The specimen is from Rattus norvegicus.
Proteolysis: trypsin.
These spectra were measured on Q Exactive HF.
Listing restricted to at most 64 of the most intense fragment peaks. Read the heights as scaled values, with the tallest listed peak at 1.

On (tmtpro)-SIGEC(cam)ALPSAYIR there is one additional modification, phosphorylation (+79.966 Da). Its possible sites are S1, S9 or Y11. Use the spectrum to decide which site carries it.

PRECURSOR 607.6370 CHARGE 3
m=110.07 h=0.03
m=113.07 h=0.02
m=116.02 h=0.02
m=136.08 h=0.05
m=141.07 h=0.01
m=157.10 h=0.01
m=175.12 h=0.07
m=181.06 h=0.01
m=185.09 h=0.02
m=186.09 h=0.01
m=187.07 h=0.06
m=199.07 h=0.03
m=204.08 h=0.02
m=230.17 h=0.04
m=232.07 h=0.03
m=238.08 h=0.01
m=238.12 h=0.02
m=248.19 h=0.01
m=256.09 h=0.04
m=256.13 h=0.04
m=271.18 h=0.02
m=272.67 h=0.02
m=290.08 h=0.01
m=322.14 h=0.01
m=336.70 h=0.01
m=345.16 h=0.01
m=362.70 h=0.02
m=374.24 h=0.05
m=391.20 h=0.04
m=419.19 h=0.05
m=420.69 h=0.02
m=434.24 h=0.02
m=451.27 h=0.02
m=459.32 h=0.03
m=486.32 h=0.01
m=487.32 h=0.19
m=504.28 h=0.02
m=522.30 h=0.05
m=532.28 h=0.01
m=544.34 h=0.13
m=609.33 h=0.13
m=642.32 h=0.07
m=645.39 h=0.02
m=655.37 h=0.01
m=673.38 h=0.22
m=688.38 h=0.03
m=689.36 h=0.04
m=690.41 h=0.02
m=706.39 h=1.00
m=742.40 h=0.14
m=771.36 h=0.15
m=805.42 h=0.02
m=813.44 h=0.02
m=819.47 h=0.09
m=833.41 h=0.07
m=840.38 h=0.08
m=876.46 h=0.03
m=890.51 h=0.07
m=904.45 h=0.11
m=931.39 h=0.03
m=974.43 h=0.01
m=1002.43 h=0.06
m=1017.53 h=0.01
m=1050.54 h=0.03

The modification lies on S1, hence (tmtpro)-S(ph)IGEC(cam)ALPSAYIR. Judged by y(5) at 609.33, y(6) at 706.39 and b(4) at 771.36, the fit is to S1 and not to S9. The evidence from y(5) at 609.33, y(6) at 706.39 and b(4) at 771.36 fits S1 and not Y11.

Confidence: 0.99
Ions assigned: y(1) at 175.12 | y(3) at 451.27 | y(4) at 522.30 | y(5) at 609.33 | y(6) at 706.39 | y(7) at 819.47 | y(8) at 890.51 | y(9) at 1050.54 | b(3) at 642.32 | b(4) at 771.36 | b(5) at 931.39 | b(6) at 1002.43 | y(2)-NH3 at 271.18 | y(3)-NH3 at 434.24 | y(6)-H2O at 688.38 | y(6)-NH3 at 689.36 | b(2)-H3PO4 at 487.32 | b(3)-H3PO4 at 544.34 | b(4)-H3PO4 at 673.38 | b(5)-H3PO4 at 833.41 | b(6)-H3PO4 at 904.45 | b(7)-H3PO4 at 1017.53 | a(6) at 974.43 | int. PS-CO at 157.10 | int. PS at 185.09 | int. GE at 187.07 | int. C(cam)A-CO at 204.08 | int. C(cam)A at 232.07 | int. PSA-H2O at 238.12 | int. PSA at 256.13 | int. EC(cam) at 290.08 | int. SAY at 322.14 | int. C(cam)AL at 345.16 | int. PSAY at 419.19 | int. PSAYI at 532.28 | immonium Y at 136.08